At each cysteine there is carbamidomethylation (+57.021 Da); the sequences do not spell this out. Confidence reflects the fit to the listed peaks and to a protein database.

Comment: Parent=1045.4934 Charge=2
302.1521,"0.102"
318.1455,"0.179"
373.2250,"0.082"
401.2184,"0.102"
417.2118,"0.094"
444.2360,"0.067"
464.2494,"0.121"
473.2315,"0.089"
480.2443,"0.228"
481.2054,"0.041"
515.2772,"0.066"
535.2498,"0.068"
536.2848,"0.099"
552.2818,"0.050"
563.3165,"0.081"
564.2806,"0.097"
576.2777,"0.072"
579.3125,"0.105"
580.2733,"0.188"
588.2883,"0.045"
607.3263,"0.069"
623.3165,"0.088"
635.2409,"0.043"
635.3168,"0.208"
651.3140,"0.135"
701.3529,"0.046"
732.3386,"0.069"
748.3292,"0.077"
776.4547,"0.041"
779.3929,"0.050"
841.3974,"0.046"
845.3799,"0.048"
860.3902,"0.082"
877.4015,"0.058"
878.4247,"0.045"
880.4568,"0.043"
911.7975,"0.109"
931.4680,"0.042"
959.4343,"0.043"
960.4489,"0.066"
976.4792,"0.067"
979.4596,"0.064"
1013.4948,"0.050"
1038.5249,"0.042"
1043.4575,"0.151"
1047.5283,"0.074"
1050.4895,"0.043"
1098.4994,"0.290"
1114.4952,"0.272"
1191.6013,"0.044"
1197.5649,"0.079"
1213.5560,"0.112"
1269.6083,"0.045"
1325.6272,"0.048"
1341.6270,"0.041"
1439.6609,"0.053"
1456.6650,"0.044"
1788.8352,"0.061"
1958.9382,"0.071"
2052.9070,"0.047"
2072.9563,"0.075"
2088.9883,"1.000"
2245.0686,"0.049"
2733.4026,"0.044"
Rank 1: GLMVYANQVASDMMVSVM[Oxidation]K
Estimated confidence: 40%
Close rivals: GLMVYANQVASDM[Oxidation]MVSVMK [30%]; GLMVYANQVASDMM[Oxidation]VSVMK [25%]
Same sequence; the site is what is uncertain.
Precursor neutral mass: 2088.972 Da
Assigned peaks, taking the likeliest candidate:
mz,ion
1114.4952,y10
480.2443,y4
635.3168,b6
318.1455,MVS internal
1043.4575,y9
1213.5560,y11
579.3125,y5
302.1521,b3
401.2184,b4
536.2848,a5
564.2806,b5
417.2118,MVSV internal
373.2250,a4
860.3902,b8-NH3
1047.5283,b10
732.3386,b7-NH3
607.3263,a6
976.4792,b9
960.4489,y17++
979.4596,y9-CH4SO
1788.8352,y16
1013.4948,precursor-CH4SO++
845.3799,y15++
841.3974,y7
1050.4895,y10-CH4SO
1341.6270,y12

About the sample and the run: Species sampled: Mus musculus. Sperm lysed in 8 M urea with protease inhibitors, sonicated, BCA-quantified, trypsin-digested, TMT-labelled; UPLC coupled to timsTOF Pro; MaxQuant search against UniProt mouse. Sample details: material: sperm from caudal epididymis; time: 8 weeks old; multiplexed genotypes: Tmem232 knockout and wild type. Proteolysis: trypsin. Mass spectrometer: timsTOF Pro. Where isotope peaks gave a fragment's charge, it was converted to its singly charged m/z.